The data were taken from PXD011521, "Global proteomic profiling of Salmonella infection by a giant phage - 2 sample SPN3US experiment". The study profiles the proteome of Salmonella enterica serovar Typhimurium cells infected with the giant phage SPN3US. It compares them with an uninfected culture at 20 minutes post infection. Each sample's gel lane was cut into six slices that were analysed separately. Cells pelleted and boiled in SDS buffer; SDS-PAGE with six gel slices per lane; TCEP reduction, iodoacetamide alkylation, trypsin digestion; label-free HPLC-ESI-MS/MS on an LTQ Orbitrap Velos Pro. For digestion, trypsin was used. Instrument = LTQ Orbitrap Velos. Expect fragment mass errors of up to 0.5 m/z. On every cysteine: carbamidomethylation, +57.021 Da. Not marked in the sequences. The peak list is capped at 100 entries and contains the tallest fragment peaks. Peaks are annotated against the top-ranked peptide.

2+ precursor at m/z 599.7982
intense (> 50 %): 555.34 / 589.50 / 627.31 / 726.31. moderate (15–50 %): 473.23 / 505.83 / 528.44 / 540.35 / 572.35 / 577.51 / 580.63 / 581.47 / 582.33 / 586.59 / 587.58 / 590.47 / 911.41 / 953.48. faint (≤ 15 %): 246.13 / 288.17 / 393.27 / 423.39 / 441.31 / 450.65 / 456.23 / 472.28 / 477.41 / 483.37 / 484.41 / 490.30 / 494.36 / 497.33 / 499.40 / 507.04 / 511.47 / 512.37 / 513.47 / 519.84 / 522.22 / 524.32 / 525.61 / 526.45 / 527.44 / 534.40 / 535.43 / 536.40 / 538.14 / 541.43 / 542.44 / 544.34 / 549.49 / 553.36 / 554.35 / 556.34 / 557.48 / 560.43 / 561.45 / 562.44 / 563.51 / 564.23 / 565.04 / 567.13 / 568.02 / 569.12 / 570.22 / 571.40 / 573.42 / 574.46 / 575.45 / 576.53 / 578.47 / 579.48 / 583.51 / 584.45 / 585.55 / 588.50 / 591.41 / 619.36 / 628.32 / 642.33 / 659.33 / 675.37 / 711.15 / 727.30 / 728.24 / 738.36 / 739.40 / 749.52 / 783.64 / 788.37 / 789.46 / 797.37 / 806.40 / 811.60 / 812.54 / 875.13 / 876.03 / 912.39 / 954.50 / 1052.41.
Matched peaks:
246.13	y2
393.27	y3
540.35	y4
627.31	y5
726.31	y6
797.37	y7
911.41	y8
505.83	y9^2
571.40	y10^2
288.17	b3
473.23	b5
572.35	b6
659.33	b7
806.40	b8
953.48	b9
1052.41	b10
554.35	b6-H2O
555.34	b6-NH3
642.33	b7-NH3
788.37	b8-H2O
789.46	b8-NH3
456.23	b5-NH3 or y8^2
541.43	y4 M+1
556.34	b6-NH3 M+1
573.42	b6 M+1
628.32	y5 M+1
727.30	y6 M+1
912.39	y8 M+1
954.50	b9 M+1
Best match: GMVNAVSFM(+15.99)VK (secure, 99%)
Mods: oxidation on M9
Formula: C52H87N13O15S2
Monoisotopic mass: 1197.5886 Da
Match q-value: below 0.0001
Stretches of unproven order: none